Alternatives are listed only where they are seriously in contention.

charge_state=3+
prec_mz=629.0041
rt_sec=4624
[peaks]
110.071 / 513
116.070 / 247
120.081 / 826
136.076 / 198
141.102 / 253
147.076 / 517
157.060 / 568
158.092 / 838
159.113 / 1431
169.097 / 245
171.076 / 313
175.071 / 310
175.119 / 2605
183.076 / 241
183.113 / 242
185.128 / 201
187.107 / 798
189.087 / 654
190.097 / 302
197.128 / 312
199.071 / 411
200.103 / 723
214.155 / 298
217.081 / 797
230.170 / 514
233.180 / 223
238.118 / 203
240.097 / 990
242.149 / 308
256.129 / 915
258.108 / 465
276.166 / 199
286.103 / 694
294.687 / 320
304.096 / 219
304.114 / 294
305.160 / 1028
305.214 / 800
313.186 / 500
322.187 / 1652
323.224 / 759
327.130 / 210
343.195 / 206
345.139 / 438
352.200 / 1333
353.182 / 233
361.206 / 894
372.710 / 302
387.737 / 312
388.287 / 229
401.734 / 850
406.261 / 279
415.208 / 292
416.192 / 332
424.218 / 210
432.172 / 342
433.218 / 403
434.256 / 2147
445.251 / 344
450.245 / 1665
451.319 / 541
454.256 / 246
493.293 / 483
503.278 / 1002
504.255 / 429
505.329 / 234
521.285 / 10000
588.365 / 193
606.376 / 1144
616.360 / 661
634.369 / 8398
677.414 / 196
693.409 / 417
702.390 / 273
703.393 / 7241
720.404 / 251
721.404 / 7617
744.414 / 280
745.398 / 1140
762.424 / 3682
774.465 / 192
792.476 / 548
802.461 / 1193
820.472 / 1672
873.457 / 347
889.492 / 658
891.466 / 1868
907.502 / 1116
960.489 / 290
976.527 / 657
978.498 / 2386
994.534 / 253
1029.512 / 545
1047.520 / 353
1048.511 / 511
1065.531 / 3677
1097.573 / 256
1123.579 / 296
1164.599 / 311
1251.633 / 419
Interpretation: [TMTpro]-ESISVSSEQLAQFR 99%
Molecular formula: C75[13C]7H134N20[15N]2O28
Precursor mass error: -0.5 ppm
Intensity explained: 85%
Bond coverage: 12 of 13
Taxon: Homo sapiens
Neutral mass: 1883.990 Da
Residues the ladder does not order: L10-A11
Labelled peaks:
y1	175.119
y2	322.187
y3	450.245
y6	762.424
y7	891.466
y8	978.498
y9	1065.531
y10	1164.599
b1	434.256
b2	521.285
b3	634.369
b4	721.404
b5	820.472
b6	907.502
b7	994.534
b8	1123.579
b9	1251.633
y1-NH3	158.092
y2-NH3	305.160
y3-NH3	433.218
y4-NH3	504.255
y6-NH3	745.398
y7-H2O	873.457
y8-H2O	960.489
y9-H2O	1047.520
y9-NH3	1048.511
b2-H2O	503.278
b3-H2O	616.360
b4-H2O	703.393
b5-H2O	802.461
b6-H2O	889.492
b7-H2O	976.527
a1	406.261
a2	493.293
a3	606.376
a4	693.409
a5	792.476
SS-CO internal	147.076
SS-H2O internal	157.060
SV-CO internal	159.113
SV-H2O internal	169.097
SS internal	175.071
LA internal	185.128
SV internal	187.107
SE-CO internal	189.087
SE-H2O internal	199.071
AQ internal	200.103
QL-CO internal	214.155
SE internal	217.081
EQ-H2O internal	240.097
QL internal	242.149
EQ internal	258.108
SSE-H2O internal	286.103
SSE internal	304.114
QLA internal	313.186
SEQ-H2O internal	327.130
SEQ internal	345.139
SSEQ internal	432.172
immonium F	120.081
whole tag	305.214

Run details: Organism: Homo sapiens. Proteins were digested with trypsin. The measurements used Orbitrap Exploris 480 as the mass spectrometer and HCD for fragmentation.